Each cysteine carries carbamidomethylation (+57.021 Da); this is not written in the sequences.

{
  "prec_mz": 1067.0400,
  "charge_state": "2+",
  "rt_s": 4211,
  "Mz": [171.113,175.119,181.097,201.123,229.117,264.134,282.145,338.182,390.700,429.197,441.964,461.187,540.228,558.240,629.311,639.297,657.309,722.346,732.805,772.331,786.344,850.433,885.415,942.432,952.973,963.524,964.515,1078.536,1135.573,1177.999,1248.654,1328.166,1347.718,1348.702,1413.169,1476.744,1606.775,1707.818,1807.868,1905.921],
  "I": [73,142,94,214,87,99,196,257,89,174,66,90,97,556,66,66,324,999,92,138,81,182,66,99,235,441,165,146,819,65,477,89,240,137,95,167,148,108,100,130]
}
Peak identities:
722.346 y(6)
1135.573 y(10)
558.240 int(PTTEE)
1248.654 y(11)
963.524 y(8)
657.309 b(6)
338.182 y(2)
1347.718 y(12)
952.973 y(17)++
201.123 a(2)
850.433 y(7)
429.197 int(PTTE)
1476.744 y(13)
1078.536 y(9)
175.119 y(1)
1807.868 y(16)
461.187 int(TTEE)
229.117 b(2)
786.344 b(7)
171.113 int(IG)
629.311 a(6)
639.297 b(6)-H2O
885.415 b(8)
Peptide candidates:
  DIPTTEEVIGDLKPGTEYR, confident, 99%
Mods: none; Elemental formula: C93H149N23O34; Theoretical neutral mass: 2132.0637 Da; Precursor error: +0.8 ppm; Share of listed intensity explained: 76%; Bond coverage: 12 of 18; Source protein: Pikachurin (EGFLAM, Q63HQ2); Location: 93-111; Species: Homo sapiens; Neutral mass: 2132.065 Da; Residues the ladder does not order: D1-I2, T4-E6, P14-E17

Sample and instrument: The sample was taken from Homo sapiens. The sample: clinical group: histologically normal; time: adult; material: retina; extract: basic reversed-phase peptide fractionation; method: basic reversed-phase fractionation, LTQ Orbitrap Elite; fraction: 05. The enzyme used for digestion was trypsin. MS2 fragmentation method: HCD.